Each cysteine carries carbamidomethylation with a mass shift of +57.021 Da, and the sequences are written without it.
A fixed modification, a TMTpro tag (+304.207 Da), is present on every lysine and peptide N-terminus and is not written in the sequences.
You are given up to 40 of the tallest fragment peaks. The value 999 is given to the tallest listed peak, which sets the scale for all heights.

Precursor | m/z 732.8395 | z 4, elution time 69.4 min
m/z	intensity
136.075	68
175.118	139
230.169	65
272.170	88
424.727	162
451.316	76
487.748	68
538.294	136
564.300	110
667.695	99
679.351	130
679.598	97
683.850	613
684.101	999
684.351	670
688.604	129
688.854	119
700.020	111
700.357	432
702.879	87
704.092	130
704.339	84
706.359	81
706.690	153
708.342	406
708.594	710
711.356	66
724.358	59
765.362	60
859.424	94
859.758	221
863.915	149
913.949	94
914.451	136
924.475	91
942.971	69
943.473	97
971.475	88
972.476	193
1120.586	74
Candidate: GNRTDGS[+79.9663]IS[+79.9663]GDRQPVTVADYISR - more likely than not, 80%; else GNRT[+79.9663]DGSIS[+79.9663]GDRQPVTVADYISR - less likely, 5%
Observed mass: 2927.329 Da
Peak annotations under the best match:
136.075	68	imm(Y)
175.118	139	y1
230.169	65	unknown
272.170	88	unknown
424.727	162	b5^2
451.316	76	unknown
487.748	68	b7-98^2
538.294	136	y4
564.300	110	unknown
667.695	99	unknown
679.351	130	unknown
679.598	97	unknown
683.850	613	unknown
684.101	999	unknown
684.351	670	unknown
688.604	129	unknown
688.854	119	unknown
700.020	111	unknown
700.357	432	unknown
702.879	87	y12^2
704.092	130	unknown
704.339	84	unknown
706.359	81	unknown
706.690	153	unknown
708.342	406	p-98^4
708.594	710	p-98^4 13C
711.356	66	unknown
724.358	59	y6
765.362	60	unknown
859.424	94	unknown
859.758	221	unknown
863.915	149	unknown
913.949	94	unknown
914.451	136	unknown
924.475	91	y8
942.971	69	unknown
943.473	97	unknown
971.475	88	unknown
972.476	193	unknown
1120.586	74	y10

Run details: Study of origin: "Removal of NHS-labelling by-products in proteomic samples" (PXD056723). The study covers Homo sapiens and Bos taurus. Sample conditions: strain: Expi293; material: cell line tryptic peptides; treatment: pooled quench conditions; extract: phosphopeptide enriched (Zr IMAC); pooled channels: Tris, hydroxylamine, methylamine quench. Protease for the digest: trypsin. Instrument: Orbitrap Ascend, HCD.